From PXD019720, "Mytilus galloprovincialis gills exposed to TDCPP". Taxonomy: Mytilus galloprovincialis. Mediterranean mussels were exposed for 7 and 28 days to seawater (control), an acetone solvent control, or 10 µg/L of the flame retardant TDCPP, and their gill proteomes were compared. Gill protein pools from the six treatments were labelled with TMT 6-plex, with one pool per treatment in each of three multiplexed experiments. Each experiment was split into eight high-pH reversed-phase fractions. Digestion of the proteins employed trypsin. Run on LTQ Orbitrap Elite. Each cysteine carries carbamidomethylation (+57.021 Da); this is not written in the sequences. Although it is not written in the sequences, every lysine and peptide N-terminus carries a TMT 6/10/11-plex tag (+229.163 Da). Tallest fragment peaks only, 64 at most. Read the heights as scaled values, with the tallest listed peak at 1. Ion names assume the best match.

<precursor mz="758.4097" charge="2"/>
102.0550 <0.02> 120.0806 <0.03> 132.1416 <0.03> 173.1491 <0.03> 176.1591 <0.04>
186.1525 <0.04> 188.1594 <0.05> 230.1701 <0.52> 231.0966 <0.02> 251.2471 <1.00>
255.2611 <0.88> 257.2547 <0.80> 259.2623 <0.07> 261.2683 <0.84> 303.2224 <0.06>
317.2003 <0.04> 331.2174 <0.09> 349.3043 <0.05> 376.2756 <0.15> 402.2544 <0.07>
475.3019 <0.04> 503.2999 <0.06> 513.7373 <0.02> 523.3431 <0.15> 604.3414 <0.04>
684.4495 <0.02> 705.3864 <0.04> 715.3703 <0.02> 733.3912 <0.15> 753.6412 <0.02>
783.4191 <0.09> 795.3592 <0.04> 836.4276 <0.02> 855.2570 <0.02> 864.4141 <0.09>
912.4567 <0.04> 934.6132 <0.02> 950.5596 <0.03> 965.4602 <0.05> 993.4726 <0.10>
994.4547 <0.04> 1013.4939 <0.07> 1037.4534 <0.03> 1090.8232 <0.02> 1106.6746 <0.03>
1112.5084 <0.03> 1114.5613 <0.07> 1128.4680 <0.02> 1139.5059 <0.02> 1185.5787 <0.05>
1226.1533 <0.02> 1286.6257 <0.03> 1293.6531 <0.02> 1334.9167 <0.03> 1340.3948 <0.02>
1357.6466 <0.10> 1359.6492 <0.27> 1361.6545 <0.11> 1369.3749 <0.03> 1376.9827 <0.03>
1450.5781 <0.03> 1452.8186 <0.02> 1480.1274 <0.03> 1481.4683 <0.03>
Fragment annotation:
376.2756,y1 +K
523.3431,y2 +F
783.4191,y4 +ME
912.4567,y5 +E
1114.5613,y7 +TT
331.2174,b1 +T
402.2544,b2 +A
503.2999,b3 +T
604.3414,b4 +T
733.3912,b5 +E
993.4726,b7 +ME
715.3703,b5-H2O
303.2224,a1
475.3019,a3
102.0550,imm(E)
120.0806,imm(F)
230.1701,intact tag
Likeliest peptide: TATTEMEFK (99%)
Mods: only the fixed ones
Precursor error: -0.5 ppm
Bond coverage: 7 of 8
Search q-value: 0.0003
Protein: Uncharacterized protein (MGAL_10B091240, A0A8B6BMA1)
Location: 37-45
Protein's organism: Mytilus galloprovincialis